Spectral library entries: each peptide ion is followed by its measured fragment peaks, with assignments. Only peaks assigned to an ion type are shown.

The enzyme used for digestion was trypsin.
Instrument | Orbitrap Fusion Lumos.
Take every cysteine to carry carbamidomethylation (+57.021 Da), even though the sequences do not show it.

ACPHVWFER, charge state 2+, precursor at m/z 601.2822
110.071(4) = immonium H
120.080(1) = immonium F
133.043(2) = immonium C(cam)
157.109(1) = y1-H2O
158.092(1) = y1-NH3
175.119(10) = y1
204.080(7) = a2
207.124(5) = int PH-CO
209.139(3) = int HV-CO
232.074(11) = b2
235.118(27) = int PH
237.134(3) = int HV
286.151(1) = y2-H2O
304.162(1) = y2
334.187(6) = int PHV
434.206(2) = y3-NH3
438.191(2) = a4
451.227(5) = y3
466.183(3) = b4
520.269(1) = int PHVW
537.260(2) = a5
565.257(2) = b5
565.766(3) = y8 2+
620.283(2) = y4-NH3
637.307(37) = y4
667.336(2) = int PHVWF
719.350(1) = y5-NH3
736.376(41) = y5
796.375(2) = int PHVWFE
873.435(49) = y6
953.469(2) = y7-NH3
970.487(100) = y7
Confidence: 99%

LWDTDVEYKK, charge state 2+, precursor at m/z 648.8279
129.102(16) = y1-H2O
130.086(3) = y1-NH3
136.075(2) = immonium Y
147.113(7) = y1
159.091(17) = immonium W
199.071(23) = int DT-H2O
217.082(2) = int DT
229.118(3) = int VE
257.197(2) = y2-H2O
272.174(51) = a2
275.207(11) = y2
292.165(12) = int YK
300.170(22) = b2
302.114(9) = int WD
332.108(6) = int DTD
344.142(3) = int DVE
415.197(5) = b3
421.208(1) = int EYK
431.175(6) = int DTDV
438.270(18) = y3
499.245(1) = y8 2+
518.183(1) = int WDTD
549.303(5) = y4-H2O
567.314(11) = y4
583.284(2) = y9-H2O 2+
666.380(13) = y5
781.409(10) = y6
864.446(1) = y7-H2O
882.454(29) = y7
979.465(11) = y8-H2O
997.481(100) = y8
1166.534(12) = y9-NH3
1183.558(33) = y9
Confidence: 99%

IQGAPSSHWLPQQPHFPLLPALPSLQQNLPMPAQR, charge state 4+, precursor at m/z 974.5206
101.070(3) = immonium Q
167.081(5) = int PS-H2O
169.096(4) = int AP
175.118(7) = y1
185.091(7) = int PS
211.143(3) = int LP
235.117(3) = int PH
242.149(8) = b2
243.108(3) = int QN
257.124(3) = int QQ
282.179(6) = int LPA
303.175(3) = y2
357.182(3) = y3-NH3
370.206(4) = b4
426.231(9) = int PSLQ
454.238(7) = y4-NH3
471.266(34) = y4
554.288(5) = b6
668.332(4) = int PSLQQN
699.358(100) = y6
778.380(4) = b8
812.436(17) = y7
926.486(20) = y8
964.458(12) = b9
1037.510(6) = y9-NH3
1054.547(19) = y9
1077.540(27) = b10
1152.109(13) = b21 2+
1165.565(7) = y10-NH3
1182.610(12) = y10
1430.717(4) = b13
1479.757(4) = y13
1664.823(10) = b15
1783.882(9) = a16
1811.882(23) = b16
2022.023(17) = b18
2135.107(54) = b19
2303.193(25) = b21
2416.274(34) = b22
Confidence: 99%

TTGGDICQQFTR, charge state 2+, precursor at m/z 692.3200
133.043(2) = immonium C(cam)
141.065(2) = int TG-H2O
158.092(2) = y1-NH3
159.076(6) = int TG
175.106(30) = a2
185.092(10) = b2-H2O
198.087(4) = int TGG-H2O
203.102(21) = b2
216.098(3) = int TGG
230.077(7) = int GGD
242.113(7) = b3-H2O
259.140(2) = y2-NH3
274.122(1) = int IC
276.166(13) = y2
289.095(3) = int CQ
299.134(2) = b4-H2O
331.124(9) = int TGGD
343.161(2) = int GGDI
414.160(6) = b5-H2O
417.155(3) = int CQQ
420.196(4) = y6 2+
423.234(20) = y3
432.172(8) = b5
476.736(1) = y7 2+
477.240(1) = y7 2+ M+1
527.247(2) = b6-H2O
533.284(1) = y4-H2O
534.266(3) = y4-NH3
551.293(19) = y4
662.326(5) = y5-NH3
679.350(29) = y5
822.356(10) = y6-NH3
839.380(98) = y6
935.439(3) = y7-NH3
952.465(43) = y7
1067.492(17) = y8
1124.514(23) = y9
1163.523(1) = y10-H2O
1164.511(4) = y10-NH3
1181.535(100) = y10
1282.592(3) = y11
Confidence: 99%